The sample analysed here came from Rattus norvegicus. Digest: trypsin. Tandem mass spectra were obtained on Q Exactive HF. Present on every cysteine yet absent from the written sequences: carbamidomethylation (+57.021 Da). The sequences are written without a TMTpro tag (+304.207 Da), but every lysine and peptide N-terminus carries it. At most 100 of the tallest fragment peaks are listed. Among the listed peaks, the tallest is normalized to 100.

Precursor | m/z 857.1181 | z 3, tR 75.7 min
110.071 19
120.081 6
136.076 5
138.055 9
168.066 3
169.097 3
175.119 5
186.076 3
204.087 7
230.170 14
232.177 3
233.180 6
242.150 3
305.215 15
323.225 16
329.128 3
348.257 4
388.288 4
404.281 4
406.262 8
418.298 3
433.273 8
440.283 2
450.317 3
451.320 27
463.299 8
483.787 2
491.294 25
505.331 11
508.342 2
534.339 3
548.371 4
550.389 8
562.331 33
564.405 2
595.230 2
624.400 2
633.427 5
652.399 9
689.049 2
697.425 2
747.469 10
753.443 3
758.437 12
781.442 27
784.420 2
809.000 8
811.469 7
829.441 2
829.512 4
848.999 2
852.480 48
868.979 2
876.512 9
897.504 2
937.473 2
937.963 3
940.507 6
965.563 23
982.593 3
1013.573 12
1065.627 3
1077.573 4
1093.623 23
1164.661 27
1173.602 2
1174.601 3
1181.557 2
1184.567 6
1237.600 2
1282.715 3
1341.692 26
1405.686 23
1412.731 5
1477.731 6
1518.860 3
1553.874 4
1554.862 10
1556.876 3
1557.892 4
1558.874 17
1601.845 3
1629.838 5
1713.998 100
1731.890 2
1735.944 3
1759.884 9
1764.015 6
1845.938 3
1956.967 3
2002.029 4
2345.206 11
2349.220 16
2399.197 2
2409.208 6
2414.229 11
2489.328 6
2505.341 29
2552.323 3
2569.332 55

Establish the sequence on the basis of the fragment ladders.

The 3+ precursor ion, m/z 857.1181, has neutral mass 2568.332 Da.

y-ion ladder, read starting at the C-terminus, from H2O plus a proton (19.018):
y1 451.320: +432.302 = K(+304.21)
y2 550.389: +99.069 = V
y3 697.425: +147.036 = M(+15.99)
y4 811.469: +114.044 = N
y5 940.507: +129.038 = E
y6 1077.573: +137.066 = H
y7 1237.600: +160.027 = C(+57.02)
y9 1405.686: +168.086 = possibly A + P
Spacing between the final y ion and MH+: 1163.65 = an unassigned stretch

b-ion ladder, read starting at the N-terminus, from a single proton (1.007):
b1 406.262: +405.255 = T with the terminal +304.21
b2 505.331: +99.069 = V
b3 652.399: +147.068 = F
b4 781.442: +129.043 = E
b5 852.480: +71.038 = A
b6 965.563: +113.083 = L/I
b7 1093.623: +128.060 = Q
b8 1164.661: +71.038 = A
b ion 1629.838: +465.177 = an unassigned stretch

From these steps alone: TVFEALQA{168.086}CHENM[+15.9949]VK. Any L could be I.

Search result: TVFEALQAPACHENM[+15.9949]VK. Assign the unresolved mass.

The gap of 168.086 is PA, calculated 168.090.
Total: 2568.333 Da calculated, 2568.332 Da from the precursor.

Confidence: secure
Explained peaks: 451.320 y1, 550.389 y2, 697.425 y3, 811.469 y4, 940.507 y5, 1077.573 y6, 1237.600 y7, 1405.686 y9, 406.262 b1, 505.331 b2, 652.399 b3, 781.442 b4, 852.480 b5, 965.563 b6, 1093.623 b7, 1164.661 b8, 1629.838 b12, 633.427 y3-CH4SO, 747.469 y4-CH4SO, 876.512 y5-CH4SO, 1013.573 y6-CH4SO, 1173.602 y7-CH4SO, 1341.692 y9-CH4SO, 1412.731 y10-CH4SO, 624.400 a3, 753.443 a4, 1065.627 a7, 1601.845 a12, 2569.332 precursor, 329.128 internal PAC, 595.230 internal PACHE, 110.071 imm(H), 120.081 imm(F), 305.215 whole tag